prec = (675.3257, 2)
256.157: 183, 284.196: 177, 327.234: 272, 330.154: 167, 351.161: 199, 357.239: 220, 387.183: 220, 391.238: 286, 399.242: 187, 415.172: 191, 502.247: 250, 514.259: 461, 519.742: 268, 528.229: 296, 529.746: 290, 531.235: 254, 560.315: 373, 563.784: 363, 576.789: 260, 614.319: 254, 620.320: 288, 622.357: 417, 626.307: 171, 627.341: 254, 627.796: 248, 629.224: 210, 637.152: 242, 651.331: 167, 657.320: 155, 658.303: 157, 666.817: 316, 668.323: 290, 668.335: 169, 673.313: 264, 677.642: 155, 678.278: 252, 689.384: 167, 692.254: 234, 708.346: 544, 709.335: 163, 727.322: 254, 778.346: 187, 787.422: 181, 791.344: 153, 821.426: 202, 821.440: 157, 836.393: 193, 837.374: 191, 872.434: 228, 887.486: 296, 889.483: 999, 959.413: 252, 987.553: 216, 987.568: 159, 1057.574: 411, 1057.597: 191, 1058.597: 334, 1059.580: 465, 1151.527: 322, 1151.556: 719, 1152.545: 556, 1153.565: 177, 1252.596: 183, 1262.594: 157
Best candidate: PTSENLGHGYFK
Confidence: firm, 99%
Alternative assignments: none in contention
Modified residues: none; Molecular formula: C61H88N16O19; Matched intensity: 18%; Bonds covered: 6 of 11; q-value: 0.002; From protein: Sialate O-acetylesterase (SIAE, Q9HAT2); Residues: 179-190; Observed mass: 1348.637 Da; Residues whose order the peaks leave open: S3-N5, G9-K12
Identified fragments:
m/z 514.26: y4
m/z 651.33: y5
m/z 708.35: y6
m/z 821.43: y7
m/z 1151.56: y10
m/z 1252.60: y11
m/z 836.39: b8
m/z 519.74: b10-18^2
m/z 666.82: precursor-17^2

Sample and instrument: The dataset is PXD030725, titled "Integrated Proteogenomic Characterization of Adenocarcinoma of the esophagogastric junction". Sample organism: Homo sapiens. Sample details: material: esophagogastric junction tissue. Enzymatic digestion was performed using trypsin. Spectrometer: autoflex.